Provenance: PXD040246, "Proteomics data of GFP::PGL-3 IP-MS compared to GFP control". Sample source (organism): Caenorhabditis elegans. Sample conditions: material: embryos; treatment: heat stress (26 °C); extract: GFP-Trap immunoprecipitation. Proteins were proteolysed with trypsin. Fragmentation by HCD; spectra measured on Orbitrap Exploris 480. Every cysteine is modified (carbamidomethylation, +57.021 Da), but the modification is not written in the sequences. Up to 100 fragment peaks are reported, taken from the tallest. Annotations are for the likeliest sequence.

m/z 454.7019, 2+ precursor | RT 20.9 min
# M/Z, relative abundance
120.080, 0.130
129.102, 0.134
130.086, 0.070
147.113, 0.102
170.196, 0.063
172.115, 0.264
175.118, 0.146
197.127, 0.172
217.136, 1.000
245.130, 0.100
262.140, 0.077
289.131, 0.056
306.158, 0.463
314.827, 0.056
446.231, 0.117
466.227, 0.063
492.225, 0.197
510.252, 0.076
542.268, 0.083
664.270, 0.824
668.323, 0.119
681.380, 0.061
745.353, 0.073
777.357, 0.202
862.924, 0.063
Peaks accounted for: 175.118: y1; 217.136: a2; 245.130: b2; 289.131: y2-NH3; 306.158: y2; 492.225: y4; 664.270: y6; 777.357: y7
Peptide call: MIGDADMR
Chance of being right: 98%
Lower-ranked matches: none
Formula: C35H61N11O13S2 | Calculated monoisotopic mass: 907.3892 Da | Precursor mass error: +0.1 ppm | Share of listed intensity explained: 63% | Backbone bonds with an ion: 5 of 7 | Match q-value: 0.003 | Order not fixed by the main ion series: G3-D4, A5-D6